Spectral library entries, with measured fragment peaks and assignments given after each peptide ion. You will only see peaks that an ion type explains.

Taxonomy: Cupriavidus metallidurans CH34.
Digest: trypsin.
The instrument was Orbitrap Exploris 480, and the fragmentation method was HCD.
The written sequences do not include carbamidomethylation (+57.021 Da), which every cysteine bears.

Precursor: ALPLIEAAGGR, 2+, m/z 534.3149
112.087 <8> <imm(R-NH3)>; 157.133 <72> <a2>; 158.093 <15> <y1-NH3>; 175.119 <74> <y1>; 185.128 <22> <b2>; 272.135 <11> <y3-NH3>; 282.181 <11> <b3>; 289.163 <10> <y3>; 360.199 <14> <y4>; 431.234 <36> <y5>;
442.254 <24> <y9++>; 453.269 <9> <internal PLIE>; 542.266 <9> <y6-H2O>; 560.278 <70> <y6>; 673.363 <100> <y7>; 786.447 <48> <y8>; 883.498 <46> <y9>
Posterior probability: 99%

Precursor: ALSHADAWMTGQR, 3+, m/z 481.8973
157.134 <18> <a2>; 158.093 <48> <y1-NH3>; 159.092 <100> <imm(W)>; 175.119 <38> <y1>; 185.128 <12> <b2>; 303.177 <51> <y2>; 360.196 <45> <y3>; 409.224 <18> <b4>; 461.246 <100> <y4>; 574.280 <14> <y5-H2O>;
592.287 <60> <y5>; 595.286 <22> <b6>; 666.315 <36> <b7>; 852.395 <14> <b8>
Posterior probability: 99%

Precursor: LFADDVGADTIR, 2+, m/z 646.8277
175.119 <26> <y1>; 187.071 <4> <internal AD>; 191.117 <9> <internal FA-CO>; 219.113 <7> <internal FA>; 233.164 <100> <a2>; 261.159 <42> <b2>; 271.177 <3> <y2-NH3>; 288.203 <3> <y2>; 302.098 <11> <internal ADD>; 332.197 <4> <b3>;
334.140 <6> <internal FAD>; 389.250 <27> <y3>; 401.167 <3> <internal ADDV>; 449.163 <6> <internal FADD>; 504.282 <6> <y4>; 575.315 <7> <y5>; 615.310 <4> <y6-NH3>; 632.336 <66> <y6>; 731.404 <49> <y7>; 829.401 <3> <y8-NH3>;
846.431 <36> <y8>; 961.457 <44> <y9>; 1032.494 <97> <y10>; 1179.559 <12> <y11>
Posterior probability: 99%